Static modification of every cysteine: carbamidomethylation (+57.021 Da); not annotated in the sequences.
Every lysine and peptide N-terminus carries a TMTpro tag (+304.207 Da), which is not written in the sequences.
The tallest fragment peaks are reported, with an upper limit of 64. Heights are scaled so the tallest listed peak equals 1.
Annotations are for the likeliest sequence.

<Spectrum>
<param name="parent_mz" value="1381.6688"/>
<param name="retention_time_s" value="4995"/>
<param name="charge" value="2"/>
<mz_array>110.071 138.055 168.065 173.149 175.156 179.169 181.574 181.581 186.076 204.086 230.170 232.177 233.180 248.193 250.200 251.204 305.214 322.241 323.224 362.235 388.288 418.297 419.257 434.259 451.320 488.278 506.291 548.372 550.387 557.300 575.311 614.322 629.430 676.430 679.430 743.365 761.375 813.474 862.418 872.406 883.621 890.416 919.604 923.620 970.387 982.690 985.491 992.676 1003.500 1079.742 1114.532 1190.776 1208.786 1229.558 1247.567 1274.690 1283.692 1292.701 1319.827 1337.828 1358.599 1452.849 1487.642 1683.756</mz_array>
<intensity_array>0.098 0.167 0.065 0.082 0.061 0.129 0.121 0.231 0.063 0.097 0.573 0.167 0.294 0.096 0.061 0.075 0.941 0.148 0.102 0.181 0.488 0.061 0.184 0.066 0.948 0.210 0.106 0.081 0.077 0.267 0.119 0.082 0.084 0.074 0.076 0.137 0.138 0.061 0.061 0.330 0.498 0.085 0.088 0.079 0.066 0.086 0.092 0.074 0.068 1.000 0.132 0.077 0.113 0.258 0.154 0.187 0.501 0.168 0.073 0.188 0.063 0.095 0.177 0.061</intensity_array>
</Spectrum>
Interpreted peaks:
451.320 y1 +K
883.621 y2 +K
982.690 y3 +V
1079.742 y4 +P
1208.786 y5 +E
1337.828 y6 +E
1452.849 y7 +D
362.235 b1 +G
419.257 b2 +G
1190.776 y5-H2O
1319.827 y6-H2O
488.278 b3-H3PO4
970.387 b7-H3PO4
629.430 internal-PVK
305.214 tag ion
Likeliest peptide: GGS[Phospho]S[Phospho]GEELEDEEPVKK
Match probability: 99%
Modified residues: phosphorylation on S3 and phosphorylation on S4
Calculated monoisotopic mass: 2761.3282 Da
Mass error: -1.9 ppm
Explained intensity: 40%
Backbone bonds with an ion: 9 of 15
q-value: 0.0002
Source protein: Hepatoma-derived growth factor-related protein 2 (Hdgfl2, Q3UMU9)
Precursor neutral mass: 2761.323 Da

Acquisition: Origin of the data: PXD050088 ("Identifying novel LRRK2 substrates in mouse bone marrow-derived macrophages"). Organism of origin: Mus musculus. Conditions of this sample: material: bone marrow-derived macrophages. For digestion, trypsin was used. The fragmentation method was HCD, and the measurements were made on Orbitrap Eclipse.